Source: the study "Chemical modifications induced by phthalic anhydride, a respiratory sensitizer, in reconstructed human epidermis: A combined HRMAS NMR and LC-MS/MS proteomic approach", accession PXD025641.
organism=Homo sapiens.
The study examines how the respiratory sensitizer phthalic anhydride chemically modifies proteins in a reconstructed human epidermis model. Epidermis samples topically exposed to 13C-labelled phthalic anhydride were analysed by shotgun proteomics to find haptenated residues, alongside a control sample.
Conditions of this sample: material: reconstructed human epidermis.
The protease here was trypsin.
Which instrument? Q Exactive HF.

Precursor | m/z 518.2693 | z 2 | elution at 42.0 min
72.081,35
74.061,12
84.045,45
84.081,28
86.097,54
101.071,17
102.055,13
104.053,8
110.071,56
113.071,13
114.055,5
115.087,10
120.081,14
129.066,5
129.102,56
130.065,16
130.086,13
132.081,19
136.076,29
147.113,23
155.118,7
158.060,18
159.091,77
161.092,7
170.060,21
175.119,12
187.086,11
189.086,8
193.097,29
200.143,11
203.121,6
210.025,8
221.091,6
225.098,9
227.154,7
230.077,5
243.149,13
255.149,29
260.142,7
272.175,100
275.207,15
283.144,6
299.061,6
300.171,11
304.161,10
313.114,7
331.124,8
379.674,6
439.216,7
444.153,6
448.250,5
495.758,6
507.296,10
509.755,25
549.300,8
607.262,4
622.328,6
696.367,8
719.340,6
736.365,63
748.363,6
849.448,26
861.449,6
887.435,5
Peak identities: 147.113 = y1, 275.207 = y2, 507.296 = y4, 622.328 = y5, 736.365 = y6, 849.448 = y7, 300.171 = b2, 129.102 = y1-H2O, 130.086 = y1-NH3, 719.340 = y6-NH3, 272.175 = a2, 509.755 = precursor-NH3 2+, 313.114 = internal NDT-H2O, 331.124 = internal NDT, 74.061 = immonium T, 84.081 = immonium K-NH3, 86.097 = immonium L/I, 104.053 = immonium M, 159.091 = immonium W
Top hit: WINDTMKK
Certainty: very high
Chemical formula: C46H74N12O13S | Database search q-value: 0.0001 | Source protein: Kallikrein-7 (KLK7, P49862) | Measured neutral mass: 1034.524 Da